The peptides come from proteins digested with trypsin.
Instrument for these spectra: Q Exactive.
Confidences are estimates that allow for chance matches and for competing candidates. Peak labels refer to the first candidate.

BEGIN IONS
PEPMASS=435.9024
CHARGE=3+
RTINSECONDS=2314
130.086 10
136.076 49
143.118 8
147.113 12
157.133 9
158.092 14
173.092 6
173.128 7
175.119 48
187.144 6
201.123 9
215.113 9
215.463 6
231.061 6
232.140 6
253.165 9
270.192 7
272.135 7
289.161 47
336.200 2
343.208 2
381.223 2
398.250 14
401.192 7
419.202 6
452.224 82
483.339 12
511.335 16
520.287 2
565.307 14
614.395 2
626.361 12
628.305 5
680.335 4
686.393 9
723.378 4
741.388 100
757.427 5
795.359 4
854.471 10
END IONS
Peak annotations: b6 = 741.388 | y4 = 452.224 | imm. Y = 136.076 | y1 = 175.119 | y3 = 289.161 | b4 = 511.335 | b3 = 398.250 | y1-NH3 = 158.092 | y5 = 565.307 | a4 = 483.339 | b5 = 626.361 | b7 = 854.471 | y2-NH3 = 215.113 | b2-NH3 = 253.165 | y3-NH3 = 272.135 | b2 = 270.192 | DD internal = 231.061 | y2 = 232.140 | y7 = 795.359 | y6 = 680.335 | b6-H2O = 723.378 | b3-NH3 = 381.223
Putative peptide: LRQIDDIYGGR
Probability correct: 99%
Monoisotopic mass: 1304.6837 Da
Bond coverage: 9 of 10
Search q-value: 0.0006
Residues the ladder does not order: L1-R2